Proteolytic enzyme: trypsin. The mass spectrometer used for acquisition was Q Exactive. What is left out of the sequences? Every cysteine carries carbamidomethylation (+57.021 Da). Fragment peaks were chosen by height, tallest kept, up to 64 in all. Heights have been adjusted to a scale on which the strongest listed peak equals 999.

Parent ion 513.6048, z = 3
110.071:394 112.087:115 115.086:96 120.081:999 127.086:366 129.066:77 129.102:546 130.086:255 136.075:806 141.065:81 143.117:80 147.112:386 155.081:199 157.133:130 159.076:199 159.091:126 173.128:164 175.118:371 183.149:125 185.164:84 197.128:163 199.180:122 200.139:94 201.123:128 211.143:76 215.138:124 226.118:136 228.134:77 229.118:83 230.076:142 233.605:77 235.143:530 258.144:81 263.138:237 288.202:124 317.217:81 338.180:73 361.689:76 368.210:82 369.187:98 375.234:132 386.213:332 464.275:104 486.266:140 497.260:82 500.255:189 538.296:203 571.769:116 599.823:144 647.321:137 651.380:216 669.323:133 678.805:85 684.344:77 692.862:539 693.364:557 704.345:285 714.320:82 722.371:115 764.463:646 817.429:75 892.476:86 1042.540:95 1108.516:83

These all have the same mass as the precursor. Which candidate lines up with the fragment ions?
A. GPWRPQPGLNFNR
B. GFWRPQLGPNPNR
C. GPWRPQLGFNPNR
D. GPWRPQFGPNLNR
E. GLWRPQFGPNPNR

Selected: C, GPWRPQLGFNPNR. Matches among the b and y ions: 9 for A, 3 for B, 14 for C, 9 for D and 3 for E.

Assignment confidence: firm, 99%
Peak annotations:
  175.118 y1
  386.213 y3
  500.255 y4
  647.321 y5
  704.345 y6
  817.429 y7
  1042.540 y9
  599.823 y10(2+)
  692.862 y11(2+)
  155.081 b2
  497.260 b4
  722.371 b6
  361.689 b6(2+)
  892.476 b8
  369.187 y3-17
  684.344 y11-17(2+)
  127.086 a2
  112.087 Imm-R-17
  120.081 Imm-F
  159.091 Imm-W
  693.364 y11(2+) M+1